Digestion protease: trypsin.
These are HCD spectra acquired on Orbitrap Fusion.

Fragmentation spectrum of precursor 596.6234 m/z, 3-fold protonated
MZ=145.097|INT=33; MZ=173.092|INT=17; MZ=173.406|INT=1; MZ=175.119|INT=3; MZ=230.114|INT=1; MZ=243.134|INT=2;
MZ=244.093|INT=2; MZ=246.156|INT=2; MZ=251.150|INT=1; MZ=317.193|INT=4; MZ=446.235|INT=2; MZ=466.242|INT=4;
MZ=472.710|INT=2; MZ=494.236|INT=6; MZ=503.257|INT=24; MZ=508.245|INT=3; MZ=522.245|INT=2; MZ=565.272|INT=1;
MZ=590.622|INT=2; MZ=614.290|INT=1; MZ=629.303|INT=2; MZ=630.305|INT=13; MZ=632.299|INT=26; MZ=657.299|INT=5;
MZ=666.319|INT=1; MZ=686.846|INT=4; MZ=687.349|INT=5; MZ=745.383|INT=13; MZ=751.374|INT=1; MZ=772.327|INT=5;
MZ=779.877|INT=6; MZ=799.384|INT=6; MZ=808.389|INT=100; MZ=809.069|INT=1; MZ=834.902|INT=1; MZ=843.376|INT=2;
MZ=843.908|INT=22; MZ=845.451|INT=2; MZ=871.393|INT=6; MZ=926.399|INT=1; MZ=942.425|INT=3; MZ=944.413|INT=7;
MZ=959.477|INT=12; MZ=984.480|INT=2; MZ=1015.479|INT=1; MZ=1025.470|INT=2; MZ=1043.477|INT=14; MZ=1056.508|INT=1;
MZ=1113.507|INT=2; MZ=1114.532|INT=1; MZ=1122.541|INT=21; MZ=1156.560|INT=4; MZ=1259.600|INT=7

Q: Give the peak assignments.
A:
175.119,y1
246.156,y2
317.193,y3
446.235,y4
503.257,y5
632.299,y6
745.383,y7
959.477,y9
1122.541,y10
1259.600,y11
630.305,y11++
686.846,y12++
751.374,y13++
779.877,y14++
808.389,y15++
843.908,y16++
173.092,b2
230.114,b3
666.319,b7
944.413,b9
472.710,b9++
1043.477,b10
522.245,b10++
1156.560,b11
614.290,y6-H2O
799.384,y15-H2O++
834.902,y16-H2O++
926.399,b9-H2O
1025.470,b10-H2O
145.097,a2
1015.479,a10
590.622,precursor-H2O+++
243.134,internal-EL
244.093,internal-GGE
251.150,internal-LH
687.349,y12++ M+1

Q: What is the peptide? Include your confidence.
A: TAGGELHYDVLEGEAAR
Estimated confidence: almost certain, 99%